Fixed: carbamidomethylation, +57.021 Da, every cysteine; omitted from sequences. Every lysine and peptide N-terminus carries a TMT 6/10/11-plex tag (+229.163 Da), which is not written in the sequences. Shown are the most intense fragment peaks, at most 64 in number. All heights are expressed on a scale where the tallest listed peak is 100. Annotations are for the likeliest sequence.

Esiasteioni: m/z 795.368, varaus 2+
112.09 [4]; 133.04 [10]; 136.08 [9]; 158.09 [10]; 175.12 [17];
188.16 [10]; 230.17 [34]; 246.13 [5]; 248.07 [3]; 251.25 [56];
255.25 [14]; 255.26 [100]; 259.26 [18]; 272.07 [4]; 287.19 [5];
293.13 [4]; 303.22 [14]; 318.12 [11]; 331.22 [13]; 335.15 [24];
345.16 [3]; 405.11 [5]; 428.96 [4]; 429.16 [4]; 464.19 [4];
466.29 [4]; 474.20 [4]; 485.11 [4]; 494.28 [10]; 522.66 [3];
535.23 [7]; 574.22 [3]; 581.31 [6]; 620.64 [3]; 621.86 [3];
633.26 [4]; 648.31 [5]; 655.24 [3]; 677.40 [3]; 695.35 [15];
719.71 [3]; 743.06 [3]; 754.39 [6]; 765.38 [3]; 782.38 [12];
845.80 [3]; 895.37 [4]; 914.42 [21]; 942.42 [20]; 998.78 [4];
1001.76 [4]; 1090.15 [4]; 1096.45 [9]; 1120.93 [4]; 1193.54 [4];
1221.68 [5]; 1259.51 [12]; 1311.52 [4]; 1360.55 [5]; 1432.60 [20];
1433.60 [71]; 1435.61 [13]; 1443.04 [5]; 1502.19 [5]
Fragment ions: 175.12 is y1 +R, 335.15 is y2 +C, 464.19 is y3 +E, 535.23 is y4 +A, 648.31 is y5 +L, 895.37 is y7 +SC, 1096.45 is y9 +SN, 1259.51 is y10 +Y, 331.22 is b1 +T, 494.28 is b2 +Y, 581.31 is b3 +S, 695.35 is b4 +N, 782.38 is b5 +S, 942.42 is b6 +C, 158.09 is y1-NH3, 318.12 is y2-NH3, 303.22 is a1, 466.29 is a2, 754.39 is a5, 914.42 is a6, 345.16 is int CLA, 474.20 is int CLAE, 112.09 is imm. R-NH3, 133.04 is imm. C(cam), 136.08 is imm. Y, 230.17 is tag ion
ID: TYSNSCLAECR [0.99]
Theoretical neutral mass: 1588.7177 Da
Share of listed intensity explained: 41%
Backbone bonds with an ion: 10 of 10
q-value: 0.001
Residues the ladder does not order: none

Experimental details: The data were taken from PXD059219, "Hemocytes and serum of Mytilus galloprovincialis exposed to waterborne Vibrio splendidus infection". Biological source: Mytilus galloprovincialis. The sample: run type: fraction series; material: hemocytes; tmt mix: 5 control and 5 Vibrio splendidus infected pools; fraction: high pH fraction 3. Digested with trypsin. The experiment used LTQ Orbitrap Elite as its mass spectrometer.